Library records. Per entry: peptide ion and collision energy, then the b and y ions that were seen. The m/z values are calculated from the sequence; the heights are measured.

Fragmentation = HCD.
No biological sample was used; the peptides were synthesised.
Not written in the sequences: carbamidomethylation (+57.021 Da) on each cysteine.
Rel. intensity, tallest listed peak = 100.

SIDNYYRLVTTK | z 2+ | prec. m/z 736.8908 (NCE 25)
349.208	100 [y3]
579.319	100 [y9++]
248.160	67 [y2]
636.833	67 [y10++]
1124.573	67 [b9]
147.113	33 [y1]

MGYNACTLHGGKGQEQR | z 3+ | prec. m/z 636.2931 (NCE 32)
888.416	100 [y16++]
778.373	86 [y14++]
721.352	59 [y13++]
685.833	49 [y12++]
859.438	32 [y8]
859.905	31 [y15++]
498.752	21 [y9++]
996.497	19 [y9]
189.069	16 [b2]
605.818	15 [y11++]
303.178	14 [y2]
617.300	14 [y5]
352.133	9 [b3]
430.223	8 [y8++]
555.294	8 [y10++]
802.417	7 [y7]
175.119	5 [y1]
1109.581	5 [y10]
466.175	4 [b4]
537.213	4 [b5]
1210.629	4 [y11]
373.201	3 [y6++]
432.220	1 [y3]
560.279	1 [y4]
745.395	1 [y6]

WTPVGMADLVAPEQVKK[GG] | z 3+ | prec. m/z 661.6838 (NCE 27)
842.473	100 [y6]
848.459	80 [y15++]
421.740	68 [y6++]
913.510	46 [y7]
288.134	31 [b2]
457.259	29 [y7++]
971.466	16 [b9]
858.381	14 [b8]
1012.579	13 [y8]
389.251	12 [y2]
261.156	8 [y1]
616.378	8 [y4]
745.420	7 [y5]
488.319	6 [y3]
750.398	5 [y13++]
672.317	4 [b6]
898.982	4 [y16++]
1070.534	4 [b10]
1125.663	4 [y9]
1311.727	4 [y11]
385.187	3 [b3]
484.255	3 [b4]
1240.690	3 [y10]
799.932	2 [y14++]
1141.571	2 [b11]
506.793	1 [y8++]
1499.789	1 [y13]

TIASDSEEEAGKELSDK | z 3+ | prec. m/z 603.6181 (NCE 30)
797.858	100 [y15++]
215.139	24 [b2]
762.339	21 [y14++]
661.310	10 [y12++]
718.823	9 [y13++]
776.415	9 [y7]
847.452	9 [y8]
147.113	7 [y1]
1105.537	7 [y10]
349.172	6 [y3]
976.495	6 [y9]
591.298	4 [y5]
262.140	3 [y2]
462.256	3 [y4]
854.400	3 [y16++]
286.176	2 [b3]
553.272	2 [y10++]
1234.580	2 [y11]

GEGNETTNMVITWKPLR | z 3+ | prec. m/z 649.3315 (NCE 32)
913.562	100 [y7]
800.478	94 [y6]
385.256	82 [y3]
187.071	70 [b2]
730.408	59 [y12++]
679.884	53 [y11++]
699.430	46 [y5]
1012.630	45 [y8]
513.351	44 [y4]
629.360	31 [y10++]
794.929	22 [y13++]
880.462	21 [y15++]
457.285	20 [y7++]
244.093	19 [b3]
572.339	18 [y9++]
400.742	17 [y6++]
506.819	17 [y8++]
175.119	14 [y1]
1143.671	14 [y9]
1257.714	13 [y10]
358.136	7 [b4]
487.178	7 [b5]
851.951	7 [y14++]
1358.761	7 [y11]
350.219	5 [y5++]
288.203	3 [y2]
257.179	2 [y4++]
934.357	2 [b9]
1459.809	2 [y12]
588.226	1 [b6]

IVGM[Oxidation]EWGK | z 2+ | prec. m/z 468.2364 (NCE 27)
723.313	100 [y6]
822.381	27 [y7]
213.160	20 [b2]
411.694	6 [y7++]
390.214	5 [y3]
519.256	4 [y4]
204.134	3 [y2]
666.292	2 [y5]
270.181	1 [b3]